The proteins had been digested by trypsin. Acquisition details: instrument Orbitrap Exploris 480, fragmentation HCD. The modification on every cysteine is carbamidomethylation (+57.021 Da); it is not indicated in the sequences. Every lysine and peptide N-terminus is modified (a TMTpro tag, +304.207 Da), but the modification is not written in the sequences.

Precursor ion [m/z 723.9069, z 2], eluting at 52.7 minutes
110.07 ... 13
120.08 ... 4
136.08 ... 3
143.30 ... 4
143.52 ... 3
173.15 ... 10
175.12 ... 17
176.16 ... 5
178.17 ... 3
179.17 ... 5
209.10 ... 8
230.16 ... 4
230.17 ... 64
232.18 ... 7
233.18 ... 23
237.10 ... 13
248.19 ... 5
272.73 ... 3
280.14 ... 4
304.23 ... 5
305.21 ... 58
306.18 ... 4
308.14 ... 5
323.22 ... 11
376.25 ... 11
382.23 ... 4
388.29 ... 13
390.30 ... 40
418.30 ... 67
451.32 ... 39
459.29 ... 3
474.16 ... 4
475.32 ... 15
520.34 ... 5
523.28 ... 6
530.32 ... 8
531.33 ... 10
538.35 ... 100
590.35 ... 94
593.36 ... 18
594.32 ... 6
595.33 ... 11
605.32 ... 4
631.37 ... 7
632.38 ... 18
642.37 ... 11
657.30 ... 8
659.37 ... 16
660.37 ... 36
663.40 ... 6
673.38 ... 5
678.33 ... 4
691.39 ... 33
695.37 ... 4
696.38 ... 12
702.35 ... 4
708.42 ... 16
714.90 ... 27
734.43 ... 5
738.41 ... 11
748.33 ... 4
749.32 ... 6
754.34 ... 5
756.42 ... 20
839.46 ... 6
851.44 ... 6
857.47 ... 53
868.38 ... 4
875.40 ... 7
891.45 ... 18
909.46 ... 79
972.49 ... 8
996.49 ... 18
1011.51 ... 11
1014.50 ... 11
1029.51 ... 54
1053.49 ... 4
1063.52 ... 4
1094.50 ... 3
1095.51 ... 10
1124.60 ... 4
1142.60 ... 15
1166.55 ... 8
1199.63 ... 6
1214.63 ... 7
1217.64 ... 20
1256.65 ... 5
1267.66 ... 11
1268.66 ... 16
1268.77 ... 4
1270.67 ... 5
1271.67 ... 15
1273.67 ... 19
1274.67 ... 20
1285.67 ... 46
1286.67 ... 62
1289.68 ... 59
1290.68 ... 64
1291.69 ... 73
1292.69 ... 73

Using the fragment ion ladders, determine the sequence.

The precursor sits at m/z 723.9069 with charge 2+, so the neutral mass is 1445.799 Da.

y series (read from the C-terminus; start 19.018, water plus a proton):
y1 451.32: +432.30 = K(+304.21)
y2 538.35: +87.03 = S
y? 756.42: +218.07 = a gap that fits A + M(+15.99), or M + S (order open)
y? 857.47: +101.05 = T
y? 972.49: +115.02 = D
y? 1029.51: +57.02 = G
Subtract the last y ion from the whole peptide (MH+): 417.30 = L/I with the terminal +304.21

For the b series, read from the N-terminus and start from a proton (1.007):
b1 418.30: +417.29 = L/I with the terminal +304.21
b2 475.32: +57.02 = G
b3 590.35: +115.03 = D
b4 691.39: +101.04 = T
b? 909.46: +218.07 = a gap that fits A + M(+15.99), or M + S (order open)
b? 996.49: +87.03 = S
The last b ion falls 432.31 short of MH+ minus water, which corresponds to K(+304.21)

From these steps alone: LGDT[gap 218.07]SK. Any L could be I.

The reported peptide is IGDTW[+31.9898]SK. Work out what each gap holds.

W[+31.9898] accounts for the 218.07 gap (calc. 218.069).
Its calculated mass is 1445.801 Da, and the precursor gives 1445.799.

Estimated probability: 90%
Fragment matches: 538.35: y2, 590.35: b3, 909.46: b5, 418.30: b1, 305.21: whole tag, 1029.51: y6, 857.47: y4, 390.30: a1, 451.32: y1, 691.39: b4, 714.90: precursor-H2O²⁺, 756.42: y3, 996.49: b6, 891.45: b5-H2O, 475.32: b2, 1011.51: y6-H2O, 738.41: y3-H2O, 972.49: y5, 663.40: a4, 839.46: y4-H2O, 520.34: y2-H2O, 673.38: b4-H2O